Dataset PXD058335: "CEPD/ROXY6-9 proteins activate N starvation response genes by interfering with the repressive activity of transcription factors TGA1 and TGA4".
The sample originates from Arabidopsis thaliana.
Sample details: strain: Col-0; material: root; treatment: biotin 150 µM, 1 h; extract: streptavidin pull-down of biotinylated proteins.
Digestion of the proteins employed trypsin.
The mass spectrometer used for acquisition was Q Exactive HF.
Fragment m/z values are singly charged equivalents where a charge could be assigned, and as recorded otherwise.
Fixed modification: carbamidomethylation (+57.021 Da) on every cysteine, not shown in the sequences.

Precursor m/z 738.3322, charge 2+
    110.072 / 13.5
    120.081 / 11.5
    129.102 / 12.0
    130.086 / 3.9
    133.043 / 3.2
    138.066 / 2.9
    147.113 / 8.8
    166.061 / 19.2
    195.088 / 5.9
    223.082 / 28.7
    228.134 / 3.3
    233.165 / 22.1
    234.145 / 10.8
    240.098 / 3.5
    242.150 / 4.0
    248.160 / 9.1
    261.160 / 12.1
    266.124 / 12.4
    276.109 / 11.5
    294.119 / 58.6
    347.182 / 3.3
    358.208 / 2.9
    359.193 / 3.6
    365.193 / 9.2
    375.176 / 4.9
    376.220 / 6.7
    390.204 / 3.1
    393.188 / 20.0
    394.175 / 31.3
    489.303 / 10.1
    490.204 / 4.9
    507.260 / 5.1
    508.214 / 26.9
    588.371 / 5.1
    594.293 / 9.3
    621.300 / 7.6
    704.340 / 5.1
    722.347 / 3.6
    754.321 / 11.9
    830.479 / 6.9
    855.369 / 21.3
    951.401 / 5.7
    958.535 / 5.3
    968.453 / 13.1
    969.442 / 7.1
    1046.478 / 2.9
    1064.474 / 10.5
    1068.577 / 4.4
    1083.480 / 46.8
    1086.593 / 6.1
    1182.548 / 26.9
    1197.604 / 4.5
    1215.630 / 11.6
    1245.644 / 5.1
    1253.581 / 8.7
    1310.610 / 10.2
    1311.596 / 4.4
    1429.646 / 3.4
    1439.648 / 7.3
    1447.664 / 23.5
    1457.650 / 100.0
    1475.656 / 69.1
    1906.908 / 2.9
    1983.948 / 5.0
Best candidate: [Formyl]-HGAVDLTCSICSK (good, 90%)
Modified residues: formylation on the N-terminus
Monoisotopic mass: 1474.6544 Da
Share of listed intensity explained: 65%
Backbone bonds with an ion: 12 of 12
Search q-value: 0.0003
Measured neutral mass: 1474.650 Da
Order not fixed by the main ion series: none
Ions assigned: 147.113 y1 | 234.145 y2 | 394.175 y3 | 507.260 y4 | 594.293 y5 | 754.321 y6 | 855.369 y7 | 968.453 y8 | 1083.480 y9 | 1182.548 y10 | 1253.581 y11 | 1310.610 y12 | 166.061 b1 | 223.082 b2 | 294.119 b3 | 393.188 b4 | 508.214 b5 | 621.300 b6 | 722.347 b7 | 129.102 y1-H2O | 130.086 y1-NH3 | 276.109 b3-H2O | 375.176 b4-H2O | 490.204 b5-H2O | 704.340 b7-H2O | 951.401 b9-H2O | 1064.474 b10-H2O | 138.066 a1 | 195.088 a2 | 266.124 a3 | 365.193 a4 | 1475.656 precursor | 228.134 GAV internal | 110.072 imm H | 133.043 imm C(cam)